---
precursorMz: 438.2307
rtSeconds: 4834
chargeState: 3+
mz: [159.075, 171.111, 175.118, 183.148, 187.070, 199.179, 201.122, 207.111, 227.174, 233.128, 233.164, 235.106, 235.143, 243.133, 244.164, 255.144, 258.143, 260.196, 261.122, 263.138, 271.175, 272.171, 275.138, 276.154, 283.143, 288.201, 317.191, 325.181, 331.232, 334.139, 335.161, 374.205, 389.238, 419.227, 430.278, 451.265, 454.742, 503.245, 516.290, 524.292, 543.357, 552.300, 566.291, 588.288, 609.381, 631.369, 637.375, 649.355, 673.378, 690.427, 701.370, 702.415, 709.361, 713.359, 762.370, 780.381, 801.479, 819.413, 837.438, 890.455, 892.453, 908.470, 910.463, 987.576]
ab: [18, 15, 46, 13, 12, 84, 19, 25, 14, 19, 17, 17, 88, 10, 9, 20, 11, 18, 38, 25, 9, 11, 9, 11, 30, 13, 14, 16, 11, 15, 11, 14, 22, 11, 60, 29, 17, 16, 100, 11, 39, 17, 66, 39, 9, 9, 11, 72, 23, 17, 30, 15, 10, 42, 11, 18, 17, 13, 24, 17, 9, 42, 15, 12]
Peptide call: unassigned
Observed mass: 1311.670 Da

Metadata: Digestion was done with trypsin. MS instrument: Q Exactive.